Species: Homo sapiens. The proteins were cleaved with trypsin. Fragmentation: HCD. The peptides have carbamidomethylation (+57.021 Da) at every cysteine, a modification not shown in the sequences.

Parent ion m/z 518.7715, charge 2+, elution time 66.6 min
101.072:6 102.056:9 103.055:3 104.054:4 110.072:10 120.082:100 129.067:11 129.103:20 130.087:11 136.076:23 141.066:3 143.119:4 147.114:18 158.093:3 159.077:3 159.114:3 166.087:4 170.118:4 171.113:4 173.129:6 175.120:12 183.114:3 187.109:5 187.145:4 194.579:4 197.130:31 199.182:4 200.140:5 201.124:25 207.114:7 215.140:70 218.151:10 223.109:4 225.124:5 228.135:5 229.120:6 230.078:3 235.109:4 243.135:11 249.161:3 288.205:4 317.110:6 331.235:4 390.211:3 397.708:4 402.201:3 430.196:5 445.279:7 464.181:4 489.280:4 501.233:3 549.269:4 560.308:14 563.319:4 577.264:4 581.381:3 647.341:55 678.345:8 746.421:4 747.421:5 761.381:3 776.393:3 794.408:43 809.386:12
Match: EIFSDNLAK, confident, 99%
Modifications: none | Error: +4.6 ppm | Share of listed intensity explained: 66% | From protein: Exophilin-5 (EXPH5, Q8NEV8) | Location: 1365-1373 | Species: Homo sapiens | Measured neutral mass: 1035.528 Da | Order not fixed by the main ion series: E1-I2
Annotation: 120.082 = F immonium, 215.140 = a2+, 647.341 = y6+, 794.408 = y7+, 201.124 = y2-NH3+, 129.103 = y1-H2O+, 147.114 = y1+, 560.308 = y5+, 130.087 = y1-NH3+, 243.135 = b2+, 218.151 = y2+, 102.056 = a1+, 207.114 = internal FS-CO, 445.279 = y4+, 317.110 = internal SDN, 225.124 = b2-H2O+, 228.135 = internal NL, 430.196 = internal SDNL, 200.140 = y2-H2O+, 397.708 = y7++, 235.109 = internal FS, 464.181 = internal FSDN, 331.235 = y3+, 230.078 = internal DN, 776.393 = y7-H2O+